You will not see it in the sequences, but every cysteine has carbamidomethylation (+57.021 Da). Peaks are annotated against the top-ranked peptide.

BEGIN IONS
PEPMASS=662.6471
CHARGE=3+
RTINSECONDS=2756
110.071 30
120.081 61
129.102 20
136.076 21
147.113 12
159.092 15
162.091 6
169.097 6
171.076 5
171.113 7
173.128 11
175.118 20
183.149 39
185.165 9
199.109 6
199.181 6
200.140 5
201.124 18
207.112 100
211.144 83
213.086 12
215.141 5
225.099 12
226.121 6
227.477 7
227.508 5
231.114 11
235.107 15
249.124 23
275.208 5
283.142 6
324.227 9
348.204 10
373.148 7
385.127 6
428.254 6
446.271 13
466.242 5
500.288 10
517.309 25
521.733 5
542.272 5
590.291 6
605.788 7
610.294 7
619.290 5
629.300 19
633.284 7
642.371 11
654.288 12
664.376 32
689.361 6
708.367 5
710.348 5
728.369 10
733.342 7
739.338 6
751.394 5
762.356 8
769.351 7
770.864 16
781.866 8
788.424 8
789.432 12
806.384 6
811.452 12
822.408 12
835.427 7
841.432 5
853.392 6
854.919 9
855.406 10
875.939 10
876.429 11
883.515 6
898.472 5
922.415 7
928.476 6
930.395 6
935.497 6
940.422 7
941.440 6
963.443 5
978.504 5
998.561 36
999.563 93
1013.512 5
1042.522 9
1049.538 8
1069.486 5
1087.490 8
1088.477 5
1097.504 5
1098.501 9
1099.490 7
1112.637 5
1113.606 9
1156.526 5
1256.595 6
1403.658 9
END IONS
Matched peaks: y1 +K at 147.11, y2 +K at 275.21, y4 +GN at 446.27, y5 +A at 517.31, y6 +F at 664.38, y7 +F at 811.45, y8 +S at 898.47, y11 +DEN at 1256.60, y12 +F at 1403.66, y13^2 +H at 770.86, y15^2 +PL at 875.94, b2 +SF at 235.11, b9 at 1087.49, y1-H2O at 129.10, y5-NH3 at 500.29, y13-NH3^2 at 762.36, b9-H2O at 1069.49, a2 at 207.11, int PLH at 348.20, int PLHFD at 610.29, int PLHFDE at 739.34, immonium H at 110.07, immonium F at 120.08
Putative IDs:
#1 SFPLHFDENSFFAGNKK picked at isotope +1 [65%]
#2 SFPLHFDEN[Deamidated]SFFAGNKK [5%]
The 1 Da shift has two readings: isotope or deamidation.

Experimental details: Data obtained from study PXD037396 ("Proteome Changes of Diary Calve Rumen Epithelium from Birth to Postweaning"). This sample is of Bos taurus origin. The sample: strain: Holstein; material: rumen epithelium. The protease here was trypsin. Fragmentation: HCD; instrument: Q Exactive HF.